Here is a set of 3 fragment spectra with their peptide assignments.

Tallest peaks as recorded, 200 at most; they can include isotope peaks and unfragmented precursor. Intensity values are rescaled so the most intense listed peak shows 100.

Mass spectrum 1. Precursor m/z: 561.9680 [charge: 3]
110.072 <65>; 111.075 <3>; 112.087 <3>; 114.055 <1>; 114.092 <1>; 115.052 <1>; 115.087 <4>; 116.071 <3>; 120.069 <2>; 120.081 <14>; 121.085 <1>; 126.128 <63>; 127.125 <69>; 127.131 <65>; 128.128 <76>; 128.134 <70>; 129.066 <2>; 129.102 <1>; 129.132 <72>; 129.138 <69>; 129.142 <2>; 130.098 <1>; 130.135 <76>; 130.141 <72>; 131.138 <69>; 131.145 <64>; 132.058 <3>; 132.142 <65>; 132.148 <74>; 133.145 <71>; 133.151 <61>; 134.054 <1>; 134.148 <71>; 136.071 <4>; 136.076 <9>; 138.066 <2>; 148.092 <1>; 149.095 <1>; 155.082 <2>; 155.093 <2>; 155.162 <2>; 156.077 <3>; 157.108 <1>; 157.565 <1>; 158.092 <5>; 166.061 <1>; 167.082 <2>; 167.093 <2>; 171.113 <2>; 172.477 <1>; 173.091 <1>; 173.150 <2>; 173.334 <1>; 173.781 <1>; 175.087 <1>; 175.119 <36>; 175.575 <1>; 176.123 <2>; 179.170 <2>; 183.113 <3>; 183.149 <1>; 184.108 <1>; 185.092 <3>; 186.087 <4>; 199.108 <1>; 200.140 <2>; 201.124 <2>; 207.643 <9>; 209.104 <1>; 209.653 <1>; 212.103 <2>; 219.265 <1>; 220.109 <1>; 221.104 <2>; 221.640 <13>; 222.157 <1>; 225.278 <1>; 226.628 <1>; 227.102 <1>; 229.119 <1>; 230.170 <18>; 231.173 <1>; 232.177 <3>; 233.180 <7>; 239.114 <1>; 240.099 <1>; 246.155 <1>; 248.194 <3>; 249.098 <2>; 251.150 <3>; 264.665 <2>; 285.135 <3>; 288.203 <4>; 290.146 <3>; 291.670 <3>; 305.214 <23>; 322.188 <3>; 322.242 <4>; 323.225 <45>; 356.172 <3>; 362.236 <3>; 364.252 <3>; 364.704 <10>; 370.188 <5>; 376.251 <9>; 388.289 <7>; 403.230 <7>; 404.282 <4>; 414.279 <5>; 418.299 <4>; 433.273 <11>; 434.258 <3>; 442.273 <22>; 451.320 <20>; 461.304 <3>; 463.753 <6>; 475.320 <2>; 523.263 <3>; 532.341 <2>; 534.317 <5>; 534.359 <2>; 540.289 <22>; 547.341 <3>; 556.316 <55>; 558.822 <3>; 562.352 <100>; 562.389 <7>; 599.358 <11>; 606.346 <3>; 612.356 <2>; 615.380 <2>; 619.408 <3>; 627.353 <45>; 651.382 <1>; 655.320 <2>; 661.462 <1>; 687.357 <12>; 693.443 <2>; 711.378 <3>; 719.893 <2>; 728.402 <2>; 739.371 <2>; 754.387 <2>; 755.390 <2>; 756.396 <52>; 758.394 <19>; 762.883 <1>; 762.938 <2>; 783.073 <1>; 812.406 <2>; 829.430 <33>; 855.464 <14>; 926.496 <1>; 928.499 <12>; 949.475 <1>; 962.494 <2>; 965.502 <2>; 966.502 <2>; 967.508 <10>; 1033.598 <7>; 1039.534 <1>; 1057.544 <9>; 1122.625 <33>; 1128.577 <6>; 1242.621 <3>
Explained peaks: 175.119 -> y1 +R, 290.146 -> y2 +D, 403.230 -> y3 +L, 540.289 -> y4 +H, 687.357 -> y5 +F, 758.394 -> y6 +A, 829.430 -> y7 +A, 928.499 -> y8 +V, 1057.544 -> y9 +E, 1128.577 -> y10 +A, 1242.621 -> y11 +N, 442.273 -> b1 +[TMTpro]-H, 221.640 -> b1++, 556.316 -> b2 +N, 627.353 -> b3 +A, 756.396 -> b4 +E, 855.464 -> b5 +V, 926.496 -> b6 +A, 463.753 -> b6++, 755.390 -> b11++, 157.108 -> y1-H2O, 158.092 -> y1-NH3, 523.263 -> y4-NH3, 812.406 -> y7-NH3, 1039.534 -> y9-H2O, 739.371 -> b4-NH3, 370.188 -> b4-NH3++, 414.279 -> a1, 599.358 -> a3, 728.402 -> a4, 171.113 -> internal VA, 186.087 -> internal NA, 201.124 -> internal EV-CO, 229.119 -> internal EV, 251.150 -> internal HL, 285.135 -> internal FH, 356.172 -> internal AFH, 110.072 -> imm(H), 112.087 -> imm(R-NH3), 120.081 -> imm(F), 305.214 -> whole tag, 126.128 -> reporter ion, 127.125 -> reporter ion, 127.131 -> reporter ion, 128.128 -> reporter ion, 128.134 -> reporter ion, 129.132 -> reporter ion, 129.138 -> reporter ion, 129.142 -> reporter ion, 130.135 -> reporter ion, 130.141 -> reporter ion, 131.138 -> reporter ion, 131.145 -> reporter ion, 132.142 -> reporter ion, 132.148 -> reporter ion, 133.145 -> reporter ion, 133.151 -> reporter ion, 134.148 -> reporter ion, 111.075 -> imm(H) iso1, 121.085 -> imm(F) iso1, 176.123 -> y1 iso1
Best match: [TMTpro]-HNAEVAAFHLDR (firm, 99%)
Modifications: a TMTpro tag on the N-terminus
Protein match: Glycosaminoglycan xylosylkinase (FAM20B, A0A9F2QWQ3)
Residues: 144-155
Taxon: Python bivittatus
Residues whose order the peaks leave open: none

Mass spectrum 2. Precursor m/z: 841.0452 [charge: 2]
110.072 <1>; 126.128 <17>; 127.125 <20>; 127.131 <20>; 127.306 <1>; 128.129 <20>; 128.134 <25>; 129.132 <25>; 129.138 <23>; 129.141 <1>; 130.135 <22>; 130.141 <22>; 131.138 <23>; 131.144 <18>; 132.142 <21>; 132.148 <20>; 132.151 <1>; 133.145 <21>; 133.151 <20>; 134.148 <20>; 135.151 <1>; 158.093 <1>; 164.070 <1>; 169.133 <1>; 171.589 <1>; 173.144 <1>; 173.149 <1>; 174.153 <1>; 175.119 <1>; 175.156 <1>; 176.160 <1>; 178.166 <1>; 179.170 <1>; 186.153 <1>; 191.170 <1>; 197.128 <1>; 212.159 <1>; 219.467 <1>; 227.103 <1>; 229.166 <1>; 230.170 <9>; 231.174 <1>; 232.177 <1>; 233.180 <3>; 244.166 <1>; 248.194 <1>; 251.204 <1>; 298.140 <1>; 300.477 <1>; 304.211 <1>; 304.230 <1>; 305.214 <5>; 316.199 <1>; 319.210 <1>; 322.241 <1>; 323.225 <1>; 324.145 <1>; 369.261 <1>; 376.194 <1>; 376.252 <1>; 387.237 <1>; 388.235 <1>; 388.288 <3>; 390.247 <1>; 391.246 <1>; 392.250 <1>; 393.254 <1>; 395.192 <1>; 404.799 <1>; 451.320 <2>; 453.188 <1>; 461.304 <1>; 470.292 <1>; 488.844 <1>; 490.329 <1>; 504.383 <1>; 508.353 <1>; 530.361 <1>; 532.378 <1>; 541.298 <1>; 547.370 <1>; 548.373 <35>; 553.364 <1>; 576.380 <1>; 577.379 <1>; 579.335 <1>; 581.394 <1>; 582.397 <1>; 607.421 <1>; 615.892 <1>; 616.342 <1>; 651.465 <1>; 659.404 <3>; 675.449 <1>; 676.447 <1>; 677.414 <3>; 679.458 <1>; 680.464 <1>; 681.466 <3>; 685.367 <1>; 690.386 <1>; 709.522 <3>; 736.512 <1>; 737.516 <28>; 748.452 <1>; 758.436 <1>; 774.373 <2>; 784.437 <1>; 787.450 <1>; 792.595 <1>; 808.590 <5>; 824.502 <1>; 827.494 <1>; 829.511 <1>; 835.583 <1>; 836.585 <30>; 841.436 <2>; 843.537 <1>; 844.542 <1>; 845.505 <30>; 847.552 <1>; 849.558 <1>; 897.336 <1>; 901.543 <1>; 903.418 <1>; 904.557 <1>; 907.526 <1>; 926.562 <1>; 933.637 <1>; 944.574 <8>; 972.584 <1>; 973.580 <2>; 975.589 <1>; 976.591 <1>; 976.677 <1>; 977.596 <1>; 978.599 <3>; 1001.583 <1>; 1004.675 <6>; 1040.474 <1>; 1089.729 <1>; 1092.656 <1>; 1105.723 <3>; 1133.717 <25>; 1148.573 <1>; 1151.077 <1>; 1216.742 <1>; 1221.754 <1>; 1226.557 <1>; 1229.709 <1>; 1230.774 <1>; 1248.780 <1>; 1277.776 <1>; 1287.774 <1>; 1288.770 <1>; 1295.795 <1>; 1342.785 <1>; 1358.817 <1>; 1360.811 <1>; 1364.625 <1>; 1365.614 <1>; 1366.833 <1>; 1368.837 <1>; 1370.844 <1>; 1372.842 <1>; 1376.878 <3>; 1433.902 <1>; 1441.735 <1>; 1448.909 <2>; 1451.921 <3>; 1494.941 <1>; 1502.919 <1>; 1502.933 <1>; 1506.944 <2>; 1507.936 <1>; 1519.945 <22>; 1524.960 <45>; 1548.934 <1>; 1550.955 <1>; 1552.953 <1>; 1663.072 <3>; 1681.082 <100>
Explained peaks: 451.320 -> y1 +K[TMTpro], 548.373 -> y2 +P, 677.414 -> y3 +E, 748.452 -> y4 +A, 845.505 -> y5 +P, 944.574 -> y6 +V, 737.516 -> b1 +[TMTpro]-K[TMTpro], 836.585 -> b2 +V, 933.637 -> b3 +P, 1004.675 -> b4 +A, 1133.717 -> b5 +E, 1230.774 -> b6 +P, 615.892 -> b6++, 530.361 -> y2-H2O, 659.404 -> y3-H2O, 827.494 -> y5-H2O, 926.562 -> y6-H2O, 709.522 -> a1, 808.590 -> a2, 976.677 -> a4, 1105.723 -> a5, 1681.082 -> parent, 169.133 -> internal VP-CO, 197.128 -> internal VP, 227.103 -> internal EP, 298.140 -> internal PAE, 395.192 -> internal PAEP, 305.214 -> whole tag, 126.128 -> reporter ion, 127.125 -> reporter ion, 127.131 -> reporter ion, 128.129 -> reporter ion, 128.134 -> reporter ion, 129.132 -> reporter ion, 129.138 -> reporter ion, 129.141 -> reporter ion, 130.135 -> reporter ion, 130.141 -> reporter ion, 131.138 -> reporter ion, 131.144 -> reporter ion, 132.142 -> reporter ion, 132.148 -> reporter ion, 132.151 -> reporter ion, 133.145 -> reporter ion, 133.151 -> reporter ion, 134.148 -> reporter ion, 135.151 -> reporter ion
Best match: [TMTpro]-K[TMTpro]VPAEPK[TMTpro] (firm, 99%)
Modifications: a TMTpro tag on the N-terminus, a TMTpro tag on K1 and a TMTpro tag on K7
Protein match: Titin (TTN, A0A9F5I8Y1)
Residues: 8827-8833
Taxon: Python bivittatus
Residues whose order the peaks leave open: none

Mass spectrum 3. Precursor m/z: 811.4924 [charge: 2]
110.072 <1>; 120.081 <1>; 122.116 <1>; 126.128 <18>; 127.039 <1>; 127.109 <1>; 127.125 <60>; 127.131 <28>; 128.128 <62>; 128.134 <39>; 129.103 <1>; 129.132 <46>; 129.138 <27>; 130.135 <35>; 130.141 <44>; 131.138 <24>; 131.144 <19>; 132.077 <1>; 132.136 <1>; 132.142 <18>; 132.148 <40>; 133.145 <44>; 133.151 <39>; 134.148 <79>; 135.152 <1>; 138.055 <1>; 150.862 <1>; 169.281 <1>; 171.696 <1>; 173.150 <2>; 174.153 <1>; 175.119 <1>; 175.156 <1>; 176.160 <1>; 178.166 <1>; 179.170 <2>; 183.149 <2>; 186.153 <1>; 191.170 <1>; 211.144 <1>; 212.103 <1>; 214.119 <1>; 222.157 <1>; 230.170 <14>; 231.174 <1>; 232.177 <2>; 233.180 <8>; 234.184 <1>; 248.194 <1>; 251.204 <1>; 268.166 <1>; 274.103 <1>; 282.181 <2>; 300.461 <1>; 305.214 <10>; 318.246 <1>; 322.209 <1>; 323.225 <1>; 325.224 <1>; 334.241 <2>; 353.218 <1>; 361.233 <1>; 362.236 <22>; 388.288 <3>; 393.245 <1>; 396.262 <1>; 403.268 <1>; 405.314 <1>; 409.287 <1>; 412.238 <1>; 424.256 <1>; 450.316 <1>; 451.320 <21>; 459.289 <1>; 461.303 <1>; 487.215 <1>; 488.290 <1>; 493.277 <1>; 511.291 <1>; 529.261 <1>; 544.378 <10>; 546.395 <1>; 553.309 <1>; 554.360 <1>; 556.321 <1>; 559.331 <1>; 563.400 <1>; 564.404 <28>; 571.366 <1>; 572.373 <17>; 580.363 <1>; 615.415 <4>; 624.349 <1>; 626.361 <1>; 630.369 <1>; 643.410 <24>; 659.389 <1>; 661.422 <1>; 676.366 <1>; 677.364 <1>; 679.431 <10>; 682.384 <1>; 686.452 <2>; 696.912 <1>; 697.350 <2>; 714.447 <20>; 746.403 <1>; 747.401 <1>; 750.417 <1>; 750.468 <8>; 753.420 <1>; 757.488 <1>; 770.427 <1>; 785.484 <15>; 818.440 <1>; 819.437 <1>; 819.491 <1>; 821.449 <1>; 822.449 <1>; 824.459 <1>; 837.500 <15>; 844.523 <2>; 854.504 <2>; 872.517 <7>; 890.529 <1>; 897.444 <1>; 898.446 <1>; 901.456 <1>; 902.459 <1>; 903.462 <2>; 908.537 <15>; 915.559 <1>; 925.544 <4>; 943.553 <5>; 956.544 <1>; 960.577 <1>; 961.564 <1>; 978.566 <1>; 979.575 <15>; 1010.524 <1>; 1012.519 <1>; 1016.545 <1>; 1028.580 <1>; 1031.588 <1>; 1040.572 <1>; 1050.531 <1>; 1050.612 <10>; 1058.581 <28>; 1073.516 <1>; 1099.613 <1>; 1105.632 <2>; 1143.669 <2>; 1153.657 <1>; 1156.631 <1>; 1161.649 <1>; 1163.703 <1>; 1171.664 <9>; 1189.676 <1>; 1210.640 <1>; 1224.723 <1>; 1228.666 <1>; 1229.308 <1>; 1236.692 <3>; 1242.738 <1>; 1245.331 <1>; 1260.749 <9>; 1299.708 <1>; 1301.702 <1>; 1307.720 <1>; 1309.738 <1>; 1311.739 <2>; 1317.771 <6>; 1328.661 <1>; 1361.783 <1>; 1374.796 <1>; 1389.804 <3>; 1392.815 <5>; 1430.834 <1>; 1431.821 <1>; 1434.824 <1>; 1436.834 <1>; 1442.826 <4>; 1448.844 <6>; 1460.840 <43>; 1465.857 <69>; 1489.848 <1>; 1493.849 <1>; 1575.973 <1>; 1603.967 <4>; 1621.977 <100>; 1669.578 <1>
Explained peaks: 451.320 -> y1 +K[TMTpro], 564.404 -> y2 +L, 679.431 -> y3 +D, 750.468 -> y4 +A, 837.500 -> y5 +S, 908.537 -> y6 +A, 979.575 -> y7 +A, 1050.612 -> y8 +A, 1163.703 -> y9 +L, 1260.749 -> y10 +P, 362.236 -> b1 +[TMTpro]-G, 459.289 -> b2 +P, 572.373 -> b3 +L, 643.410 -> b4 +A, 714.447 -> b5 +A, 785.484 -> b6 +A, 872.517 -> b7 +S, 943.553 -> b8 +A, 1058.581 -> b9 +D, 1171.664 -> b10 +L, 546.395 -> y2-H2O, 661.422 -> y3-H2O, 819.491 -> y5-H2O, 890.529 -> y6-H2O, 961.564 -> y7-H2O, 1242.738 -> y10-H2O, 554.360 -> b3-H2O, 854.504 -> b7-H2O, 925.544 -> b8-H2O, 1040.572 -> b9-H2O, 1153.657 -> b10-H2O, 334.241 -> a1, 544.378 -> a3, 615.415 -> a4, 686.452 -> a5, 757.488 -> a6, 844.523 -> a7, 915.559 -> a8, 1143.669 -> a10, 1621.977 -> parent, 183.149 -> internal PL-CO, 211.144 -> internal PL, 214.119 -> internal AAA, 274.103 -> internal SAD, 282.181 -> internal PLA, 353.218 -> internal PLAA, 424.256 -> internal PLAAA, 511.291 -> internal PLAAAS, 305.214 -> whole tag, 126.128 -> reporter ion, 127.125 -> reporter ion, 127.131 -> reporter ion, 128.128 -> reporter ion, 128.134 -> reporter ion, 129.132 -> reporter ion, 129.138 -> reporter ion, 130.135 -> reporter ion, 130.141 -> reporter ion, 131.138 -> reporter ion, 131.144 -> reporter ion, 132.136 -> reporter ion, 132.142 -> reporter ion, 132.148 -> reporter ion, 133.145 -> reporter ion, 133.151 -> reporter ion, 134.148 -> reporter ion, 135.152 -> reporter ion
Best match: [TMTpro]-GPLAAASADLK[TMTpro] (firm, 99%)
Modifications: a TMTpro tag on the N-terminus and a TMTpro tag on K11
Protein match: Collagen alpha-3(VI) chain isoform X1 (COL6A3, A0A9F5IM57)
Residues: 1752-1762
Taxon: Python bivittatus
Residues whose order the peaks leave open: none

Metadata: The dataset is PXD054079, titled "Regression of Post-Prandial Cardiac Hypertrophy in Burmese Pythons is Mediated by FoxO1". Derived from Python bivittatus. Proteolysis: trypsin. Spectra from Q Exactive HF-X. Charge deconvolution was applied to those fragments whose charge was readable.